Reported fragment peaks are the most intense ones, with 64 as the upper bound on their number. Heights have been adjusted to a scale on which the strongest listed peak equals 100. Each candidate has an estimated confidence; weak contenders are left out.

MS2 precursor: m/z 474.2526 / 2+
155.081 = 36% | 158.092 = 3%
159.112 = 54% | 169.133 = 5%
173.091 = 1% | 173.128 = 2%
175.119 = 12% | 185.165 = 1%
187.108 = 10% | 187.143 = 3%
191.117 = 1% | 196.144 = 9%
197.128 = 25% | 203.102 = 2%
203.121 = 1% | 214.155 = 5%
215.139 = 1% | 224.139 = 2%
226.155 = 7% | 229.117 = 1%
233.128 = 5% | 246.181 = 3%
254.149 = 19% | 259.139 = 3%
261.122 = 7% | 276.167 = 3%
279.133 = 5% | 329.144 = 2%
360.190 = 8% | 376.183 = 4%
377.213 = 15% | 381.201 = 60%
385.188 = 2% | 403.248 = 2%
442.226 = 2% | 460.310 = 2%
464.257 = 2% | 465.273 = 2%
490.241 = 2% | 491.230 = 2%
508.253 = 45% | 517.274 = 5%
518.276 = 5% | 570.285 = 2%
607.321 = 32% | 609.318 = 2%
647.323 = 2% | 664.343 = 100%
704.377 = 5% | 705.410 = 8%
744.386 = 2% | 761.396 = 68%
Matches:
* SVPGVMTTR (confident, 99%)
PTMs: none
Calculated mass: 946.4906 Da
Matched intensity: 83%
Backbone bonds with an ion: 7 of 8
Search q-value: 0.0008
Neutral mass: 946.491 Da
Marked peaks: 155.08 int. PG | 158.09 y1-17 | 159.11 a2 | 169.13 int. VP-28 | 175.12 y1 | 187.11 b2 | 197.13 int. VP | 203.10 int. TT | 254.15 int. VPG | 259.14 y2-17 | 276.17 y2 | 360.19 y3-17 | 377.21 y3 | 381.20 y7^2 | 385.19 int. PGVM | 490.24 y4-18 | 491.23 y4-17 | 508.25 y4 | 607.32 y5 | 664.34 y6 | 761.40 y7

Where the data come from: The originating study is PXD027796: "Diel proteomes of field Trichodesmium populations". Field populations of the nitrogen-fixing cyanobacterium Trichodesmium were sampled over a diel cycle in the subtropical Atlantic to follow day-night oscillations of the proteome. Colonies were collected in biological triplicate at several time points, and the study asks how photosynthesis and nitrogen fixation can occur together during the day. Recorded for this sample: organism: Trichodesmium; material: colonies of mixed morphology; setting: open ocean surface, subtropical Atlantic; extract: SDS protein extract, tryptic digest. The proteins had been digested by trypsin. Run on Q Exactive HF.